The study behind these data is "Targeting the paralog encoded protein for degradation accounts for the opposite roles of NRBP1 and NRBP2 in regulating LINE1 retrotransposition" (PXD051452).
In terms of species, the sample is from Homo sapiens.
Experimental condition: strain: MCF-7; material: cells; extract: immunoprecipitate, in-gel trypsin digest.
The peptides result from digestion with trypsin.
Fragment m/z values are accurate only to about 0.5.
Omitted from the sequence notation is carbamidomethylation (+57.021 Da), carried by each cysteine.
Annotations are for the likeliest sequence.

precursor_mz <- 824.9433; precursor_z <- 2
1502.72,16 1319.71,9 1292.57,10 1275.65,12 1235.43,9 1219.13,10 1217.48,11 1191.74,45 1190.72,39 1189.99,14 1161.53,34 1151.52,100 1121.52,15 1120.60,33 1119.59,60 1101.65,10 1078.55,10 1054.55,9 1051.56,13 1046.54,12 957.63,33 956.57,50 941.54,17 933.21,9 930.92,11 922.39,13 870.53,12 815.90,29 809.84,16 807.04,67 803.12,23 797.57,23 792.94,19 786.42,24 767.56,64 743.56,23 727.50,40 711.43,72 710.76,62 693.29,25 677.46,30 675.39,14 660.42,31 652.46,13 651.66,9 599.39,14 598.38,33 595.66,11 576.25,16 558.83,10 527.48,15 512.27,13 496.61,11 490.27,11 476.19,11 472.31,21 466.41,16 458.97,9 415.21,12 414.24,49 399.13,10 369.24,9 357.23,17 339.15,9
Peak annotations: y3 +PLK = 357.23, y4 +G = 414.24, y5 +L = 527.48, y6 +A = 598.38, y7 +Q[Deamidated] = 727.50, y9 +KT = 956.57, y10 +Y = 1119.59, y11 +A = 1190.72, y12 +E = 1319.71, y12++ = 660.42, y13++ +T = 710.76, y14++ +L = 767.56, b6 = 693.29, b8 +KT = 922.39, b9 +Q[Deamidated] = 1051.56, b12 +ALG = 1292.57, b14 +PL = 1502.72, y3-H2O = 339.15, y10-H2O = 1101.65, b5-H2O = 512.27, b6-H2O = 675.39, b12-NH3 = 1275.65, p-H2O++ = 815.90, y4 isotope = 415.21, y6 isotope = 599.39, y9 isotope = 957.63, y10 isotope = 1120.60
Best match: DLTEAYKTQ[Deamidated]ALGPLK, probability 98%
Formula: C74H121N17O25
Mass error: +0.1 ppm
Cleavages seen: 12 of 14
Protein: Nuclear receptor corepressor 2 (NCOR2, Q9Y618)
Position in protein: 1392-1406
Taxon: Homo sapiens
Measured neutral mass: 1647.872 Da
Stretches of unproven order: K7-T8, P13-L14